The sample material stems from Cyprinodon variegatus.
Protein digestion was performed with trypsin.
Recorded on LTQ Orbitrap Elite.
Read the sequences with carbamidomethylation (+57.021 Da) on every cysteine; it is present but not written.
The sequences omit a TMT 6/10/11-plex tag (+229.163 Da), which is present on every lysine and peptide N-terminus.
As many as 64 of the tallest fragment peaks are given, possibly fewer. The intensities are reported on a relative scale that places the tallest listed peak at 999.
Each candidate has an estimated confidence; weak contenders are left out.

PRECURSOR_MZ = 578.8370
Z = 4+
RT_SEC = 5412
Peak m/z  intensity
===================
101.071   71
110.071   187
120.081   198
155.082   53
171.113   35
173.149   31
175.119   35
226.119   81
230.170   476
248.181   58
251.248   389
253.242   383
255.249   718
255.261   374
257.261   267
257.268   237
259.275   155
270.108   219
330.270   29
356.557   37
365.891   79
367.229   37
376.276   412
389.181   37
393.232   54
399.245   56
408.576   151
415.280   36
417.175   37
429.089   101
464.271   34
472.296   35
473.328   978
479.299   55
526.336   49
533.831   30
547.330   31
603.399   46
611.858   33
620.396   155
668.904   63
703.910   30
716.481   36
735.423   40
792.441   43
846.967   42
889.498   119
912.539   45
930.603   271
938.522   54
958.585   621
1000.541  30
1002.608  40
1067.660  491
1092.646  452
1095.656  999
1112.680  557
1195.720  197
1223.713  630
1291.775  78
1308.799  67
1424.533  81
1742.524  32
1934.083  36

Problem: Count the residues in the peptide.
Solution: Number of residues: 14.

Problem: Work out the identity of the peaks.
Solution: immonium Q 101.071, immonium H 110.071, immonium F 120.081, int PG 155.082, cleaved tag 230.170, int PGD 270.108, b5+++ 365.891, y1+ 376.276, b6+++ 408.576, b3++ 415.280, int PGDF 417.175, b2+ 472.296, y2+ 473.328, y3+ 620.396, b7++ 668.904, b8-NH3++ 703.910, y4+ 735.423, y5+ 792.441, b11++ 846.967, y6+ 889.498, a5+ 1067.660, b5+ 1095.656, a6+ 1195.720, b6+ 1223.713

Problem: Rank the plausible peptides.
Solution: IEKEHQISPGDFPK
Chance of being right: 99%

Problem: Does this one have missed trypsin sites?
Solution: 1 in total, after K3.